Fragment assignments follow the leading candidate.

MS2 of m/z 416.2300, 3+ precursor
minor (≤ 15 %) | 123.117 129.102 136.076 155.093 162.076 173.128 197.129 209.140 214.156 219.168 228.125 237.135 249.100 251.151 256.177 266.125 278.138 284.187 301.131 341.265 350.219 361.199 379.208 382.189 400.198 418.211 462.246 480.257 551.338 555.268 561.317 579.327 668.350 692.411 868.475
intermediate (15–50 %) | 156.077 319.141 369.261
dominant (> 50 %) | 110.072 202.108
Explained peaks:
156.077  y1 +H
319.141  y2 +Y
418.211  y3 +V
555.268  y4 +H
278.138  y4^2+
668.350  y5 +L
868.475  y7 +TV
266.125  b2 +HQ
379.208  b3 +I
480.257  b4 +T
579.327  b5 +V
692.411  b6 +L
301.131  y2-H2O
400.198  y3-H2O
249.100  b2-NH3
361.199  b3-H2O
462.246  b4-H2O
561.317  b5-H2O
209.140  internal-HV-CO
237.135  internal-HV
251.151  internal-LH
350.219  internal-VLH
110.072  imm H
136.076  imm Y
Sequence: HQITVLHVYH (firm, 99%)
Modified residues: none
Molecular formula: C58H87N17O14
Calculated mass: 1245.6618 Da
Mass error: +5.1 ppm
Bonds covered: 8 of 9
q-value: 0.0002
Order not fixed by the main ion series: H1-Q2

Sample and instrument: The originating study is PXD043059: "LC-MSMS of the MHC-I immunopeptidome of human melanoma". The sample was prepared from Homo sapiens. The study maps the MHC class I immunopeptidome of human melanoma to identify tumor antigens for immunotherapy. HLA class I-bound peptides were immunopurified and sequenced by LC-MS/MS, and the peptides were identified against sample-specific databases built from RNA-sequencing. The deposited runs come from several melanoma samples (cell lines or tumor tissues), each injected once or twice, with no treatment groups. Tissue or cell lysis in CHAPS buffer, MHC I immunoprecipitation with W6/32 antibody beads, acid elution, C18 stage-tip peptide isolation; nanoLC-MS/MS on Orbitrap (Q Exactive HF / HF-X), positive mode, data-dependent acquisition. Sample conditions: extract: MHC class I immunoprecipitated peptides. The workflow contained no protease digestion step.